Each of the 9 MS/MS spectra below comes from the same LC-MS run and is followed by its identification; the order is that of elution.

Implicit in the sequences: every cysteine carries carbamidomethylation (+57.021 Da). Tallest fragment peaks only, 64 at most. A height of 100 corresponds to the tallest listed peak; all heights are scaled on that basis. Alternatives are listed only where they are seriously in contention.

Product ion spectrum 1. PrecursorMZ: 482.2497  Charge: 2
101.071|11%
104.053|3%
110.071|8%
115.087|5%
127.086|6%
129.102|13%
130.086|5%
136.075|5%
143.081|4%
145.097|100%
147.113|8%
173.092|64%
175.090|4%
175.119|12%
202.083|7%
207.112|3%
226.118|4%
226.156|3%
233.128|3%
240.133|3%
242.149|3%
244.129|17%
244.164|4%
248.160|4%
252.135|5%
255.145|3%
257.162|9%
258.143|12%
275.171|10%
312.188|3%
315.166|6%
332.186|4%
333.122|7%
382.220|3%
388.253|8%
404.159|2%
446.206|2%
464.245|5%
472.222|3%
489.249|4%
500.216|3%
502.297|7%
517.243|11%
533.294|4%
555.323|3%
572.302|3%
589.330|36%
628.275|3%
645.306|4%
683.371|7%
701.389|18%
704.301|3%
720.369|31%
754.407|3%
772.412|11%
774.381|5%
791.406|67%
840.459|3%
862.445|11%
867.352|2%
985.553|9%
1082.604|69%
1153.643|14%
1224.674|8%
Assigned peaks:
147.113 y1
275.171 y2
388.253 y3
502.297 y4
589.330 y5
720.369 y6
791.406 y7
862.445 y8
173.092 b2
244.129 b3
129.102 y1-18
130.086 y1-17
257.162 y2-18
258.143 y2-17
572.302 y5-17
774.381 y7-17
226.118 b3-18
145.097 a2
115.087 internal AA-28
143.081 internal AA
202.083 internal SN
242.149 internal LQ
315.166 internal SNL
333.122 internal MSN
404.159 internal AMSN
446.206 internal MSNL
101.071 imm(Q)
104.053 imm(M)
Proposed sequence: TAAMSNLQK
Estimated probability: 99%
Modifications: none; Bonds covered: 8 of 8

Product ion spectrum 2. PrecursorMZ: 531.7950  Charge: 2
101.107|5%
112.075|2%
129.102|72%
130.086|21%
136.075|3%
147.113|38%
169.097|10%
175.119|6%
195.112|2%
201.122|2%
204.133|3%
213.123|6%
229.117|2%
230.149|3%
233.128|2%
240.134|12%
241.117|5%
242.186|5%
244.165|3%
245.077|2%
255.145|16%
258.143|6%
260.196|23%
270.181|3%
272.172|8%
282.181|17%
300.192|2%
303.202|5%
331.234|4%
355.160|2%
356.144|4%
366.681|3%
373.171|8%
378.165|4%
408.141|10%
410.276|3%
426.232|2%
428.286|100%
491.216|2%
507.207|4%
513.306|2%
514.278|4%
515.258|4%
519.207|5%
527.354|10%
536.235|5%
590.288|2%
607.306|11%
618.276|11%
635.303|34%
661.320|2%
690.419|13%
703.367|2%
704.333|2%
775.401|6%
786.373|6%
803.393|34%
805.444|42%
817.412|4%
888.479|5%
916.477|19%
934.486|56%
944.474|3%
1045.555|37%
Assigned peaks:
147.113 y1
260.196 y2
331.234 y3
428.286 y4
527.354 y5
690.419 y6
805.444 y7
934.486 y8
258.143 b2
373.171 b3
536.235 b4
635.303 b5
366.681 b6^2
803.393 b7
916.477 b8
129.102 y1-18
130.086 y1-17
242.186 y2-18
410.276 y4-18
240.134 b2-18
241.117 b2-17
355.160 b3-18
356.144 b3-17
519.207 b4-17
618.276 b5-17
786.373 b7-17
101.107 a1
230.149 a2
607.306 a5
775.401 a7
888.479 a8
169.097 internal PA
245.077 internal ED
282.181 internal PAL
378.165 internal DYV
408.141 internal EDY
507.207 internal EDYV
136.075 imm(Y)
Proposed sequence: KEDYVPALK
Estimated probability: 99%
Modifications: none; Bonds covered: 8 of 8

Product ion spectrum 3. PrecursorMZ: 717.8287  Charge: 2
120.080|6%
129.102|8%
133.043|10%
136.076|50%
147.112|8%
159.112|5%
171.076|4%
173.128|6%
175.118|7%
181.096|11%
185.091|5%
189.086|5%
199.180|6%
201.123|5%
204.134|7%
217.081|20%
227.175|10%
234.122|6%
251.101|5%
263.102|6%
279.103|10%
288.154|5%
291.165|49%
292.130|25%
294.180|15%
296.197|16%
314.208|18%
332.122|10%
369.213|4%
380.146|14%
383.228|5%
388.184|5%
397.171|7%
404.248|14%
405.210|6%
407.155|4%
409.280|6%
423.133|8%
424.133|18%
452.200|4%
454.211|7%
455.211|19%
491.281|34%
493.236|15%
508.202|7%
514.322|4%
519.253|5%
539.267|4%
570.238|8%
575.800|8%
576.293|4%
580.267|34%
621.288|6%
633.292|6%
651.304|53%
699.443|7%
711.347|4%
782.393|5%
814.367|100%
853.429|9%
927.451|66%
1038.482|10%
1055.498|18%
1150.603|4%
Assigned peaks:
175.118 y1
493.236 y5
580.267 y6
651.304 y7
814.367 y8
927.451 y9
217.081 b2
380.146 b3
508.202 b4
621.288 b5
633.292 y7-18
1038.482 y10-17
519.253 y10-18^2
189.086 a2
292.130 internal YQ
405.210 internal YQL
407.155 internal DYQ
136.076 imm(Y)
Proposed sequence: TDYQLYASGSSSR
Estimated probability: 99%
Modifications: none; Bonds covered: 8 of 12

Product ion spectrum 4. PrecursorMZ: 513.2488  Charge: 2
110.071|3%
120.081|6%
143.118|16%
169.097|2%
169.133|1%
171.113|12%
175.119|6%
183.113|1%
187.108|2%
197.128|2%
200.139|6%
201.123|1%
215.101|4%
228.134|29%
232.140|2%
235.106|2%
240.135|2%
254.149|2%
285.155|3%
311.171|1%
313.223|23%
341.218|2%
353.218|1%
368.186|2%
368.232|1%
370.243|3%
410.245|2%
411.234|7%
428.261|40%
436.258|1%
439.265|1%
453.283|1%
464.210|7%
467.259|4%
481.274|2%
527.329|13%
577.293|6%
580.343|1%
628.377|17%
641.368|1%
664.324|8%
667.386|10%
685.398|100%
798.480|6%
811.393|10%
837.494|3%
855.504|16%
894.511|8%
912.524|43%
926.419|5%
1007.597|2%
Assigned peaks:
175.119 y1
464.210 y4
577.293 y5
664.324 y6
811.393 y7
926.419 y8
215.101 b2
187.108 a2
120.081 imm(F)
Proposed sequence: VDFSLSSDR
Estimated probability: 90%
Modifications: none; Bonds covered: 6 of 8

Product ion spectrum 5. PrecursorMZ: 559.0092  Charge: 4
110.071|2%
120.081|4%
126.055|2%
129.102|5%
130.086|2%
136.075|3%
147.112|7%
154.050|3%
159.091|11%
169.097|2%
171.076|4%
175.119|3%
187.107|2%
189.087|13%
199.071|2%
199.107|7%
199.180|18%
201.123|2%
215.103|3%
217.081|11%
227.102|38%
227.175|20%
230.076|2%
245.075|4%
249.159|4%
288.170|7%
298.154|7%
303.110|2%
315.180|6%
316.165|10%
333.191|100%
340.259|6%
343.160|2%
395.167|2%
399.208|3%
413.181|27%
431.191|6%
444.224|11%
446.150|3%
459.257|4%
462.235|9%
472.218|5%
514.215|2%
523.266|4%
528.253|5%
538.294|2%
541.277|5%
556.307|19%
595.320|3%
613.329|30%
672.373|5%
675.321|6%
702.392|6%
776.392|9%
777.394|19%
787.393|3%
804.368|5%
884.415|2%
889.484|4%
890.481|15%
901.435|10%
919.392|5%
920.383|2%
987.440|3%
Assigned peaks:
175.119 y1
399.208 y3
528.253 y4
675.321 y5
804.368 y6
919.392 y7
215.103 b2
187.107 a2
110.071 imm(H)
120.081 imm(F)
Proposed sequence: VDEVSFHSSVNLDEFESHR
Estimated probability: 90%
Modifications: none; Bonds covered: 7 of 18

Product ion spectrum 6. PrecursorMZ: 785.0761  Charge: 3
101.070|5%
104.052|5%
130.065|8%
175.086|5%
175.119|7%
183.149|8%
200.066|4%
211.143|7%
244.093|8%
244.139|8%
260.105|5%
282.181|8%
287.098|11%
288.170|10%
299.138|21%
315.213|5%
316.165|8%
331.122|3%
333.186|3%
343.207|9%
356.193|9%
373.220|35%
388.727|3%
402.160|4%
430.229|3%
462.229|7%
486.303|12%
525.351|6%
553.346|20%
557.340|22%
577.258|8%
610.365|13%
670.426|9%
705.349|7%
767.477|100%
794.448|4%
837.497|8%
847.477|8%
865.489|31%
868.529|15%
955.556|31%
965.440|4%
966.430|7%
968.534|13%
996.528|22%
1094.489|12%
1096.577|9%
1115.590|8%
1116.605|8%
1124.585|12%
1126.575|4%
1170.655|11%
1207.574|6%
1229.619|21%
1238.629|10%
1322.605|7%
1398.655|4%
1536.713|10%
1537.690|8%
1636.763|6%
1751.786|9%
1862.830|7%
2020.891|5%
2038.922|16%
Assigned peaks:
175.119 y1
373.220 y3
486.303 y4
557.340 y5
670.426 y6
767.477 y7
868.529 y8
955.556 y9
1115.590 y10
1229.619 y11
244.139 b2
343.207 b3
553.346 b5
610.365 b6
794.448 b8
865.489 b9
996.528 b10
1124.585 b11
1238.629 b12
1398.655 b13
356.193 y3-17
388.727 b8-18^2
847.477 b9-18
315.213 a3
525.351 a5
837.497 a9
968.534 a10
183.149 internal PL-28
211.143 internal PL
260.105 internal MQ
282.181 internal PLA
101.070 imm(Q)
104.052 imm(M)
Proposed sequence: SRVPLGPSAMQNCSTPLALPTR
Estimated probability: 99%
Modifications: only the fixed ones; Bonds covered: 17 of 21

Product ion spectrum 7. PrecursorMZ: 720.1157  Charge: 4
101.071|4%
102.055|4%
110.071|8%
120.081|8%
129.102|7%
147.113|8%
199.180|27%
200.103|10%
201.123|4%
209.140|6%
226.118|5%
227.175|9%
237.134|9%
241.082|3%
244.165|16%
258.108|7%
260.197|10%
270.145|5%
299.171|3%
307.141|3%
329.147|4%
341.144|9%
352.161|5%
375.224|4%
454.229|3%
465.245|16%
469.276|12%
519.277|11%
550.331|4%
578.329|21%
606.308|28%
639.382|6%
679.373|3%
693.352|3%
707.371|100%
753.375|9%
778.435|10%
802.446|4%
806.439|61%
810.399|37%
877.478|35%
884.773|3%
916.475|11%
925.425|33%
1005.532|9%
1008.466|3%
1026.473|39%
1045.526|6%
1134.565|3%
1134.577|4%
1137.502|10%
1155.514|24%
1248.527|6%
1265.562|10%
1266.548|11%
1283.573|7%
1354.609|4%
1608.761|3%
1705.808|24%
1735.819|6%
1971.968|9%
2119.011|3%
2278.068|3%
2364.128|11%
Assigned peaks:
147.113 y1
244.165 y2
469.276 y4
639.382 y6
802.446 y7
916.475 y8
1045.526 y9
1735.819 y15
1971.968 y17
2119.011 y18
2364.128 y21
227.175 b2
129.102 y1-18
2278.068 b21-18
199.180 a2
101.071 imm(Q)
102.055 imm(E)
110.071 imm(H)
120.081 imm(F)
Proposed sequence: IISSLSSAFHVFEDGNKENYGLPQPK
Estimated probability: 90%
Modifications: none; Bonds covered: 12 of 25

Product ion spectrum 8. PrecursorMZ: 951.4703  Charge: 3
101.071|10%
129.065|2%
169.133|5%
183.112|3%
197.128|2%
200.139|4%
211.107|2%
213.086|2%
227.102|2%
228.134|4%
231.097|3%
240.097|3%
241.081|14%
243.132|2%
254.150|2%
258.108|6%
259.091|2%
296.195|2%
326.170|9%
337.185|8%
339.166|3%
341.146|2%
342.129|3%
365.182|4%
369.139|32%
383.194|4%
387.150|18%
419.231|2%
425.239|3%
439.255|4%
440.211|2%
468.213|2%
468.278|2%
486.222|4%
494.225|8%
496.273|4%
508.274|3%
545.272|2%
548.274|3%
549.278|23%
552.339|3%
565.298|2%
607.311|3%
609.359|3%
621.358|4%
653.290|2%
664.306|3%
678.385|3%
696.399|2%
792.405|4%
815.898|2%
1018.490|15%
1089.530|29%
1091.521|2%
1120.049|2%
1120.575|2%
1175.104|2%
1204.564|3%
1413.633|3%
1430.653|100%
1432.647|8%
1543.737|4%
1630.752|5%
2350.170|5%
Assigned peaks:
549.278 y4
664.306 y5
792.405 y6
1018.490 y8
1089.530 y9
545.272 y9^2
1204.564 y10
1430.653 y12
1543.737 y13
1630.752 y14
815.898 y14^2
1120.049 y20^2
259.091 b2
387.150 b3
486.222 b4
1413.633 y12-17
2350.170 y21-17
1175.104 y21-18^2
241.081 b2-18
369.139 b3-18
468.213 b4-18
653.290 b6-18
1091.521 b10-18
231.097 a2
169.133 internal PV-28
197.128 internal PV
200.139 internal QV-28
227.102 internal PE
228.134 internal QV
240.097 internal EQ-18
243.132 internal EL
254.150 internal GPV
258.108 internal EQ
326.170 internal PVE
342.129 internal PED
383.194 internal GPVE
439.255 internal PVEL
552.339 internal PVELL
101.071 imm(Q)
Proposed sequence: EEQVQGPVELLSIPEDAPEKDWTSR
Estimated probability: 99%
Modifications: none; Bonds covered: 13 of 24

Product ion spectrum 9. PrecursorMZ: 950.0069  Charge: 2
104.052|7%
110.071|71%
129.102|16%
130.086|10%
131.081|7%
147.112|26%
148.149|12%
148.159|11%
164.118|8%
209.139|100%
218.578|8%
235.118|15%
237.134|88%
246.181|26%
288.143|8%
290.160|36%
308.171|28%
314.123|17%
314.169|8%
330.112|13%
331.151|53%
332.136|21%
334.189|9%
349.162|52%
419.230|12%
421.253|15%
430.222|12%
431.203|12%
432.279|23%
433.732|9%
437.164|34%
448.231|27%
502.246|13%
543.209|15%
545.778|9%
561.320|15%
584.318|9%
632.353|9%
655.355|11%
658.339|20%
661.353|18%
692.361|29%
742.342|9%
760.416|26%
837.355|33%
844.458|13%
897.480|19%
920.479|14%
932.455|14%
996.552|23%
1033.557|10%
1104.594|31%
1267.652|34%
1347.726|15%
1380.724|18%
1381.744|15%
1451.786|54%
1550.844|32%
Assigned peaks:
147.112 y1
246.181 y2
432.279 y4
561.320 y5
692.361 y6
920.479 y8
1033.557 y9
1104.594 y10
1267.652 y11
1380.724 y12
1451.786 y13
1550.844 y14
844.458 y15^2
349.162 b3
448.231 b4
632.353 b6
433.732 b8^2
129.102 y1-18
130.086 y1-17
331.151 b3-18
332.136 b3-17
430.222 b4-18
431.203 b4-17
502.246 b5-17
545.778 b10-18^2
209.139 internal HV-28
235.118 internal PH
237.134 internal HV
308.171 internal HVA
314.169 internal ALE
334.189 internal PHV
419.230 internal ALYA
421.253 internal HVAL
104.052 imm(M)
110.071 imm(H)
Proposed sequence: NPHVALYALEVMESVVK
Estimated probability: 99%
Modifications: none; Bonds covered: 13 of 16

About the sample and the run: The study provides deep-scale proteomes of cell lines used in SARS-CoV-2 research (Calu-3, Caco-2, ACE2-transfected A549 and Vero E6) and follows proteome changes in Vero E6 cells on viral infection. It also builds spectral libraries for DIA and PRM assays of SARS-CoV-2 proteins. Digested with trypsin. The mass spectrometer was Orbitrap Fusion Lumos.